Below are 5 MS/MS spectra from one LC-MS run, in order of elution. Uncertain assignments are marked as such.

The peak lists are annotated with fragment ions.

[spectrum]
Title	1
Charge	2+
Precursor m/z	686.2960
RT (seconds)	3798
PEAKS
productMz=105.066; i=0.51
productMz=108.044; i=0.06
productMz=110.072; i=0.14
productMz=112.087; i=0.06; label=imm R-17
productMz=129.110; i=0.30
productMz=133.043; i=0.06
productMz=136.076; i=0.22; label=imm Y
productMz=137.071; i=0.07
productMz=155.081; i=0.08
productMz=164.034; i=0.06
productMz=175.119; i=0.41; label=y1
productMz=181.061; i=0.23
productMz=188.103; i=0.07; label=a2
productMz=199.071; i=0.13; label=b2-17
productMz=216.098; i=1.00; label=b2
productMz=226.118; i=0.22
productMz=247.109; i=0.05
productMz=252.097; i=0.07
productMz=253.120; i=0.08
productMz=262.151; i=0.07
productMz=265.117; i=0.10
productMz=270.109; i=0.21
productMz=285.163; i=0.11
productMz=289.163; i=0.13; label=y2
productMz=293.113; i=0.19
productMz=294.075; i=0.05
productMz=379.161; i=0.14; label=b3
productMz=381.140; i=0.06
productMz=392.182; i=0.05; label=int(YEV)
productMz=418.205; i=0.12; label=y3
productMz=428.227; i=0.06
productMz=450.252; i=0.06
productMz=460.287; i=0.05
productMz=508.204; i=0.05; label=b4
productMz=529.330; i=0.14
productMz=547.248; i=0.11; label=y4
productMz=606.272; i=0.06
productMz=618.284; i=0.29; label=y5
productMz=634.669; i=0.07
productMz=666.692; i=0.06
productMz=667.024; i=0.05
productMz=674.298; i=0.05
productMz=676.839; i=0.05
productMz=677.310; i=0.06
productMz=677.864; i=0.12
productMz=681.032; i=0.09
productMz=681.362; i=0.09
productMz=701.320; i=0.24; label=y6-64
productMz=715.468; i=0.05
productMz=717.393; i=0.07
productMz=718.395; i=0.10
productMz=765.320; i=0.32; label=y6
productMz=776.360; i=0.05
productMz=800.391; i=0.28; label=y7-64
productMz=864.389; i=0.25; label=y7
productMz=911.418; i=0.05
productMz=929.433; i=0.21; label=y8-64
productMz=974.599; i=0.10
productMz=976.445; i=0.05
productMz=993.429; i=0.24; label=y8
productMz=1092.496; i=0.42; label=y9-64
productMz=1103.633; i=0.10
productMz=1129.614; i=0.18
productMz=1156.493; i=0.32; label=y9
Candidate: SQYEVM(ox)AEQ(deam)NR
ID confidence: moderate
Also possible: SQYEVM(ox)AEQN(deam)R - very low
The site of the modification is ambiguous.
Protein's organism: Homo sapiens

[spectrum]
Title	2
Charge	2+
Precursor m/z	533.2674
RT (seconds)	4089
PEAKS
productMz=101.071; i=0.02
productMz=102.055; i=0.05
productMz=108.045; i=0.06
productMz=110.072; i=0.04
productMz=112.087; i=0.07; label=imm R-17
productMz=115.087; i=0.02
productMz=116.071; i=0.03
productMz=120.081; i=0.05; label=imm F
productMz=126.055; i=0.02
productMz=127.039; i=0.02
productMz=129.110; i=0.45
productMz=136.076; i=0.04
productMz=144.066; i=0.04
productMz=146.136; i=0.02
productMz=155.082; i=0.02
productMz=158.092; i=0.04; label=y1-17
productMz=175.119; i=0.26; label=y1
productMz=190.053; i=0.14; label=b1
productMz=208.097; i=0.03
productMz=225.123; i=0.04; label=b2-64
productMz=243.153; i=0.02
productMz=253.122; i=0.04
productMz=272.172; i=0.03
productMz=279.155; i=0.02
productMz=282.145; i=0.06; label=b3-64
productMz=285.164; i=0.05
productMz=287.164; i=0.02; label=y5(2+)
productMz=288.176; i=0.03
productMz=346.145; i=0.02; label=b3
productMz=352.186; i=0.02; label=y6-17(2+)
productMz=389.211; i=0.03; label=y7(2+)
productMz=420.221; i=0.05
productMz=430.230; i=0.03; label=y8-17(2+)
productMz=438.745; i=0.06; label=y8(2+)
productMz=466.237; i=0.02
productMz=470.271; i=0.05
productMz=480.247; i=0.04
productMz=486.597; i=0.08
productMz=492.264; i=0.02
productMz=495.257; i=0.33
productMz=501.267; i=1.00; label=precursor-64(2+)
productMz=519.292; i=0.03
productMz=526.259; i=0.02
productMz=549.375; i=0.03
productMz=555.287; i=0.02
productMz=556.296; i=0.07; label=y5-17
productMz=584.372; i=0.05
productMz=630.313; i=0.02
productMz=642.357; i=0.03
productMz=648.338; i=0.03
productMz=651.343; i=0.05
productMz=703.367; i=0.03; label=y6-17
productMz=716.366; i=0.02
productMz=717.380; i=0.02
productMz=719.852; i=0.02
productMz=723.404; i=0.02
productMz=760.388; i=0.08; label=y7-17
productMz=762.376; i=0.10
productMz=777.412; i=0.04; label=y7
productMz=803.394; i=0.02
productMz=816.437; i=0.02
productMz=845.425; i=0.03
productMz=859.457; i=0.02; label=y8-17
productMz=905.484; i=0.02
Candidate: (ac)-M(ox)VGFGANRR
ID confidence: high
Also possible: none
Protein's organism: Homo sapiens

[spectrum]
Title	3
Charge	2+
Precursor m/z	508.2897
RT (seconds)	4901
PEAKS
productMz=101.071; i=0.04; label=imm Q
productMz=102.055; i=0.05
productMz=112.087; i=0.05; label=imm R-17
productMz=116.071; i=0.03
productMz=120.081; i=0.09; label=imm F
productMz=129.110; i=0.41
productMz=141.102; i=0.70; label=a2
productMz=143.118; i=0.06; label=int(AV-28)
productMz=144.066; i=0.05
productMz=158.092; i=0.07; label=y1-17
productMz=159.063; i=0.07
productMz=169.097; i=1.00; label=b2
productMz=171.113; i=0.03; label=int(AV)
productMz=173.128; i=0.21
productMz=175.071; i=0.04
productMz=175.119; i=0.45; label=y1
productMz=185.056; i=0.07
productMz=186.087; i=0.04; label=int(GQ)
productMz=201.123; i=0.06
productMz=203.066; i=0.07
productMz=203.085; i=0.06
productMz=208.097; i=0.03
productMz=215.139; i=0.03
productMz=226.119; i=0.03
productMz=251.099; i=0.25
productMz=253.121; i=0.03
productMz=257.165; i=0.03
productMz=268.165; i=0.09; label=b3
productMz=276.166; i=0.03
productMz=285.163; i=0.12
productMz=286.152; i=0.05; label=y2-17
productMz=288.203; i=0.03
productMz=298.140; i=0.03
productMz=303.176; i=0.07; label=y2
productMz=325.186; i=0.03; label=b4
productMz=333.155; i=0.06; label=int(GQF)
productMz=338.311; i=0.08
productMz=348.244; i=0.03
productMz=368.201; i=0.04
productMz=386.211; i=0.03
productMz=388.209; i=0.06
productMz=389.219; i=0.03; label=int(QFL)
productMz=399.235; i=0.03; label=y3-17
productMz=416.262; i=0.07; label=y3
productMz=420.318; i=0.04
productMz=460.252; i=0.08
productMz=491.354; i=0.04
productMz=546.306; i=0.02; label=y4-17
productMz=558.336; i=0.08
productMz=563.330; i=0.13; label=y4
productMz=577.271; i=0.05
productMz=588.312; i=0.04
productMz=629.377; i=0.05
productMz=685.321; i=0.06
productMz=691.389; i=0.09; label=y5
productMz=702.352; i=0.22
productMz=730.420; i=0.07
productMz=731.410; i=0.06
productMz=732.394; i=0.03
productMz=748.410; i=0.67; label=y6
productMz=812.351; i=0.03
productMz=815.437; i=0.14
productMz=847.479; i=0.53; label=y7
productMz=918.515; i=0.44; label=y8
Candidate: PAVGQFLQR
ID confidence: very high
Also possible: none
Protein's organism: Homo sapiens | Cleavage: one end was not made by the enzyme

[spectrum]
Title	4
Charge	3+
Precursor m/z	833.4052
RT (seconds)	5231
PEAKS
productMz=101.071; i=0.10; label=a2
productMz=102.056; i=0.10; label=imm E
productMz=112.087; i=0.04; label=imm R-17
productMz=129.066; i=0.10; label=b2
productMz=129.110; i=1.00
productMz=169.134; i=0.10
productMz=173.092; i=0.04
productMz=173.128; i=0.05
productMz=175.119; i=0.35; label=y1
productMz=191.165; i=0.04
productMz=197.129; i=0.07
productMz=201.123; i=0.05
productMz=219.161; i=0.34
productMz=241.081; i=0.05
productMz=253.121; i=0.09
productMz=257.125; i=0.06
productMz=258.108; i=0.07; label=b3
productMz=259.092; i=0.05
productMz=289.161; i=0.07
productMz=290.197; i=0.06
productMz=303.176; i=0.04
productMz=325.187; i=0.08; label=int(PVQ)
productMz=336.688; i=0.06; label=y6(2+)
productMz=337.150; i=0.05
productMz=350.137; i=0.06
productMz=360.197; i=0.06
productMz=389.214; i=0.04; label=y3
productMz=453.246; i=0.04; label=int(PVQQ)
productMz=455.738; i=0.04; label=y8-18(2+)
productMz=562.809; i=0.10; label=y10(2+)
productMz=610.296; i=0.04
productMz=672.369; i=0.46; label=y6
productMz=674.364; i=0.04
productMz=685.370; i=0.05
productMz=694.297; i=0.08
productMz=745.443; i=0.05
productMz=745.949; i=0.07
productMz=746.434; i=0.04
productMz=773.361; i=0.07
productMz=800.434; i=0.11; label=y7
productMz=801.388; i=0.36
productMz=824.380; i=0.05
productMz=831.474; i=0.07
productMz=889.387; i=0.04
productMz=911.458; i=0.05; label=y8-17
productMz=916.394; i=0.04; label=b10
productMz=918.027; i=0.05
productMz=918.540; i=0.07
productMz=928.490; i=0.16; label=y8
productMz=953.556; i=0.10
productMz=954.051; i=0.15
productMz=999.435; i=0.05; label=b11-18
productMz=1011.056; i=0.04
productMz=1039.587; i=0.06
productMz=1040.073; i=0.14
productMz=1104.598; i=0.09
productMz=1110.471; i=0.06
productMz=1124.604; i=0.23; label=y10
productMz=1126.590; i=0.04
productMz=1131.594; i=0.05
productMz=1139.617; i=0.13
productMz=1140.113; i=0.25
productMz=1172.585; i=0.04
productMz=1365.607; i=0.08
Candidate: GAEADGSTQVTVEEPVQQPSVVDR
ID confidence: high
Also possible: none
Protein's organism: Homo sapiens | Cleavage: one end was not made by the enzyme

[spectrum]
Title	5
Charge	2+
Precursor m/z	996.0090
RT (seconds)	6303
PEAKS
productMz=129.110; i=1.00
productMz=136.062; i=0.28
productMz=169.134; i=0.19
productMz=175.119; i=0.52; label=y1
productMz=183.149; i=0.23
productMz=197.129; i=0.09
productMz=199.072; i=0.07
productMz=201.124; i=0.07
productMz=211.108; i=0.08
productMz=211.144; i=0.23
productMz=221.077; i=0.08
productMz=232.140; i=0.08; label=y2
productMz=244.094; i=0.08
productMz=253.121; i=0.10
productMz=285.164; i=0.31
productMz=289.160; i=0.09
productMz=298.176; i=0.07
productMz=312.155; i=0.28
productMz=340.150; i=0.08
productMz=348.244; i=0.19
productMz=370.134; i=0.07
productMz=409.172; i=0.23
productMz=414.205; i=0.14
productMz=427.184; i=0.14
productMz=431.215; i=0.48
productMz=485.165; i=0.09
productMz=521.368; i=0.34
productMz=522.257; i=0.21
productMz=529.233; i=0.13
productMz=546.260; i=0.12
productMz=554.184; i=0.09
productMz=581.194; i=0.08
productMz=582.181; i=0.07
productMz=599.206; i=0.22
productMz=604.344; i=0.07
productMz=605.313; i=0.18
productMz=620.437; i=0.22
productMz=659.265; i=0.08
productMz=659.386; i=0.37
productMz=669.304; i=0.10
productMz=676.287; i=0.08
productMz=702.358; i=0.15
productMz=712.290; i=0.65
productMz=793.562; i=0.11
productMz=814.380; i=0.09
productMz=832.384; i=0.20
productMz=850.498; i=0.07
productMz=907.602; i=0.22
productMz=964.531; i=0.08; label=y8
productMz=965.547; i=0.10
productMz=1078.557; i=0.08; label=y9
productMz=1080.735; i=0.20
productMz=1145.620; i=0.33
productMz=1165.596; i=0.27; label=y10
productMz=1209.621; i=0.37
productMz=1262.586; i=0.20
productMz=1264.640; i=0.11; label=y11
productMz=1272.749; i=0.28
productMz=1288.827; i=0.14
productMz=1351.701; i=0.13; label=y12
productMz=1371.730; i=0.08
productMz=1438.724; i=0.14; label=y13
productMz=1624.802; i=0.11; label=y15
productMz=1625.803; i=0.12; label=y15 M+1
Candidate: GLPVDASSVSNNYIQTLGR
ID confidence: high
Also possible: none
Protein's organism: Homo sapiens | Cleavage: one end was not made by the enzyme

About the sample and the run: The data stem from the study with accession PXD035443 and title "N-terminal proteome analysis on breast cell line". This one is from Homo sapiens. The study profiles protein N-termini (N-terminome) to find substrates affected by ATE1 (arginyltransferase) knockdown in breast cells. An immortalized breast epithelial cell line (HMEC) and a breast cancer cell line (T47D) were used, and N-terminal peptides were enriched and fractionated before LC-MS/MS. Sample conditions: material: cells; extract: N-terminal peptide enrichment; fraction: high-pH reversed-phase fraction 04. Cleaved with trypsin. Precursors were fragmented using HCD; instrument: Q Exactive.